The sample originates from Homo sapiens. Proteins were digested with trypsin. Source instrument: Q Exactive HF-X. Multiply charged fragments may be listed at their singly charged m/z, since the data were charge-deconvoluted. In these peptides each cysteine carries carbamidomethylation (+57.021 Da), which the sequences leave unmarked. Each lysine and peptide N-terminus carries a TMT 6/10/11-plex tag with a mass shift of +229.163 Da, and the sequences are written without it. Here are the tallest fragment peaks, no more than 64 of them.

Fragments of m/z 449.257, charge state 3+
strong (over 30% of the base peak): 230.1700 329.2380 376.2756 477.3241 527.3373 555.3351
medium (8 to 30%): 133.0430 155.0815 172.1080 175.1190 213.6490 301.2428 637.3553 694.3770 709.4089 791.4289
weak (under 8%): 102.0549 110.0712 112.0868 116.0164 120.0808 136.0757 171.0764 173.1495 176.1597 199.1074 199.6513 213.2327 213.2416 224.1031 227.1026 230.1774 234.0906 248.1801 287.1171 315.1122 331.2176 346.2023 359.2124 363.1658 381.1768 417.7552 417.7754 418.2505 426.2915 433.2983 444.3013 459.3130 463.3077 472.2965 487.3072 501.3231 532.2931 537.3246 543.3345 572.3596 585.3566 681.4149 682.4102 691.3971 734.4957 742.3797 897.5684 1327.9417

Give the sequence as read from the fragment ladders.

Converting the precursor at m/z 449.257 (3+) to neutral mass gives 1344.749 Da.

The y ladder begins at 19.018 (water plus a proton) and is read from the C-terminus:
y1 376.2756: +357.2578 = K(+229.16)
y2 477.3241: +101.0485 = T
y3 637.3553: +160.0312 = C(+57.02)
y4 694.3770: +57.0217 = G
y5 791.4289: +97.0519 = P
Beyond the last y ion, up to the whole peptide (MH+): 554.33 = unidentified residues

The b ladder begins at 1.007 (a proton) and is read from the N-terminus:
b1 329.2380: +328.2307 = V with the terminal +229.16
b2 426.2915: +97.0535 = P
b3 555.3351: +129.0436 = E
b5 709.4089: +154.0738 = perhaps G + P (order unknown)
MH+ minus water minus the last b ion: 618.34 = unidentified residues

VPEPGCTK, calculated mass 1344.748 Da, is the peptide that was matched.

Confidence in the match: 0.99
Labelled peaks: 376.2756 -> y1, 477.3241 -> y2, 637.3553 -> y3, 694.3770 -> y4, 791.4289 -> y5, 329.2380 -> b1, 426.2915 -> b2, 555.3351 -> b3, 709.4089 -> b5, 459.3130 -> y2-H2O, 537.3246 -> b3-H2O, 691.3971 -> b5-H2O, 301.2428 -> a1, 527.3373 -> a3, 681.4149 -> a5, 155.0815 -> int. PG, 199.1074 -> int. PE-CO, 227.1026 -> int. PE, 315.1122 -> int. PGC, 381.1768 -> int. PEPG, 102.0549 -> imm E, 133.0430 -> imm C(cam), 230.1700 -> whole tag